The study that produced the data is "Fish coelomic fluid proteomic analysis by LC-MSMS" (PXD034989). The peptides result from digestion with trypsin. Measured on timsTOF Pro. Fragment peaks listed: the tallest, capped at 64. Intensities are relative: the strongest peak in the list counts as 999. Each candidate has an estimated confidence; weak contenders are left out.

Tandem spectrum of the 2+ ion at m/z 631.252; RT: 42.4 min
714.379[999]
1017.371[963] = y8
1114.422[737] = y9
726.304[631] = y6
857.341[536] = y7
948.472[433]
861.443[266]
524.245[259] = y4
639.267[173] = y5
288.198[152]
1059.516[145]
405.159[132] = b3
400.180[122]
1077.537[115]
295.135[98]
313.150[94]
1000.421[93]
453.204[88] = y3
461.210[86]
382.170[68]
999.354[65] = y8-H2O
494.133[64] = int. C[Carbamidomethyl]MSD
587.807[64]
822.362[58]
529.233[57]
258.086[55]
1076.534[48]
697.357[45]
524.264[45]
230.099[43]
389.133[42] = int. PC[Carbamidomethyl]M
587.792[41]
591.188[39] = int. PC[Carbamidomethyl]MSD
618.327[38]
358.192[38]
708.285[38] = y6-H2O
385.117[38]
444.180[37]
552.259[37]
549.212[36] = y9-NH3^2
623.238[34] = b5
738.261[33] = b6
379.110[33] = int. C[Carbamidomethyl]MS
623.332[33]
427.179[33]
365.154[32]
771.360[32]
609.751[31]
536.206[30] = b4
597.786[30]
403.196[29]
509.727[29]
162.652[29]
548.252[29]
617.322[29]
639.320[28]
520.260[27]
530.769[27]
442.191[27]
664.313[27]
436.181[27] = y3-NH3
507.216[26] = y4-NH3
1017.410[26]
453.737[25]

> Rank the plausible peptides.
FPC[Carbamidomethyl]MSDAYDR
Confidence in the match: 0.99